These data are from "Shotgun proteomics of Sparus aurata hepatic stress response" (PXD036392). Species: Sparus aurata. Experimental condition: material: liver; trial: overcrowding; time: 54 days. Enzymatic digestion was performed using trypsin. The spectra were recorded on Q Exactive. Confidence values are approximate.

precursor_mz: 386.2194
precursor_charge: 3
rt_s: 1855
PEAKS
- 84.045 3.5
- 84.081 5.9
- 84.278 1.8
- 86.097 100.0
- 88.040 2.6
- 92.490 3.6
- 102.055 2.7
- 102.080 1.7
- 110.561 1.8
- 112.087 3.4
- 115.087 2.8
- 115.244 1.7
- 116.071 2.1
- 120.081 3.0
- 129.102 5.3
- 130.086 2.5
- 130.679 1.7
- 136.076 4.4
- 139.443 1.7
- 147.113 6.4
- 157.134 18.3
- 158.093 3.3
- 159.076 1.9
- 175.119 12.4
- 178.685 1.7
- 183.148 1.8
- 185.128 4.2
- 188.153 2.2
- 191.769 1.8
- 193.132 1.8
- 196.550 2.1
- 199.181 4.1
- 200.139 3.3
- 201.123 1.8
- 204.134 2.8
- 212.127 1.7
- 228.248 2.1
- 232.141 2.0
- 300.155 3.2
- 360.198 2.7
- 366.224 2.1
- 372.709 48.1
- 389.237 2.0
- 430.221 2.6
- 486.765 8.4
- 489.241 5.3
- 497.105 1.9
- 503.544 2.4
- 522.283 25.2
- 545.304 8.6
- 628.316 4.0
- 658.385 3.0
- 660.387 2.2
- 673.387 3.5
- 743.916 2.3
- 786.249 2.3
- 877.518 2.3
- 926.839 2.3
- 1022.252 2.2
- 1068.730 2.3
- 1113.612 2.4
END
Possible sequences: {"IALDVREQGR": "99%"}
Molecular formula: C48H85N17O16
Calculated monoisotopic mass: 1155.6360 Da
Intensity explained: 68%
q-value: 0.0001
Protein: Formimidoyltransferase-cyclodeaminase (FTCD, A0A671YZ77)
Position in protein: 199-208
Taxon: Sparus aurata
Neutral mass: 1155.636 Da
Residues the ladder does not order: V5-R6
Interpreted peaks:
y1 +R 175.119
y2 +G 232.141
y3 +Q 360.198
y4 +E 489.241
y6^2 +VR 372.709
y7^2 +D 430.221
y8^2 +L 486.765
y9^2 +A 522.283
b2 +IA 185.128
y1-NH3 158.093
y5-NH3 628.316
a2 157.134
internal-ALD 300.155
imm E-H2O 84.045
imm L/I 86.097
imm D 88.040
imm E 102.055
imm R-NH3 112.087